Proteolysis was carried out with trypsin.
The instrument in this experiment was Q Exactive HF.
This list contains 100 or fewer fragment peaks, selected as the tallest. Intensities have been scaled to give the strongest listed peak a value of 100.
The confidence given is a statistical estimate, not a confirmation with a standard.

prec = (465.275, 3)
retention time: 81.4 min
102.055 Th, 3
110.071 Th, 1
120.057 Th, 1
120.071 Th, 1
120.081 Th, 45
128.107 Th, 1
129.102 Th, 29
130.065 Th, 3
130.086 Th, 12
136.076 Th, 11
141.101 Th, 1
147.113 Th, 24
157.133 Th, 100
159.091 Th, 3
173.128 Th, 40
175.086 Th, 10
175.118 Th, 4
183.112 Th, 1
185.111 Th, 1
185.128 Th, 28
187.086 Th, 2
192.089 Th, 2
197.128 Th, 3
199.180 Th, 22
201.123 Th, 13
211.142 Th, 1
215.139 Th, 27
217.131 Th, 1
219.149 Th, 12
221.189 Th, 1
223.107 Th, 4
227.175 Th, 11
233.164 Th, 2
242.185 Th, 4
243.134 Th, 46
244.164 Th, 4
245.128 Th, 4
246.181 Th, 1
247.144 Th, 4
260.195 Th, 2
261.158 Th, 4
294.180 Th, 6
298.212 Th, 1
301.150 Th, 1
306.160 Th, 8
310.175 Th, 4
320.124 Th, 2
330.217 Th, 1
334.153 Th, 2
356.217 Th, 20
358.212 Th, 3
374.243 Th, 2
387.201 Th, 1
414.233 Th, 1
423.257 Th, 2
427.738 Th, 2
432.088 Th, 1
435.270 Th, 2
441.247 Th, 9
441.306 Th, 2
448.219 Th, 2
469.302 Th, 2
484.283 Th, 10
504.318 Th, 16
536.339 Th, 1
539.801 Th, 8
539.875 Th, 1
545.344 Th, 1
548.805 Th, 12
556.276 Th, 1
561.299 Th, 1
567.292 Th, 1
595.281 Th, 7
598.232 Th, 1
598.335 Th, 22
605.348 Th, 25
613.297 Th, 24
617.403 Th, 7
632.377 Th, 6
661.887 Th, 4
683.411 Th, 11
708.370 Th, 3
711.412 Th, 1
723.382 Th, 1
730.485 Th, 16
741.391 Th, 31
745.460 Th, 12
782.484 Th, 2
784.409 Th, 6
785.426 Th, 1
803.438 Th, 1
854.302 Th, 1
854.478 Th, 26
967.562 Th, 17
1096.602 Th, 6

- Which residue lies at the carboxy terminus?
  K, that is, lysine.

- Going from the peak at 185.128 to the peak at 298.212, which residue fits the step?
  The observed gap, 113.084, agrees with the residue mass of leucine or isoleucine (L/I), 113.084.

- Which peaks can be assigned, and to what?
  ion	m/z
y1	147.113
y2	294.180
y3	441.247
y4	556.276
y5	613.297
y6	741.391
y7	854.478
y7^2	427.738
y8	967.562
y8^2	484.283
y9	1096.602
y9^2	548.805
y10^2	605.348
y11^2	661.887
b2	185.128
b3	298.212
y1-H2O	129.102
y1-NH3	130.086
y5-H2O	595.281
y6-H2O	723.382
y9-H2O^2	539.801
a2	157.133
internal-LL-CO	199.180
internal-LE-CO	215.139
internal-LL	227.175
internal-IK	242.185
internal-LE	243.134
internal-KGD	301.150
internal-GDF	320.124
internal-LLE	356.217
internal-IKGD	414.233
internal-KGDF	448.219
internal-LLEI	469.302
imm E	102.055
imm F	120.081

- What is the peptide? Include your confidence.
  ALLEIIKGDFFK [confident]

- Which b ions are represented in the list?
  b2 and b3.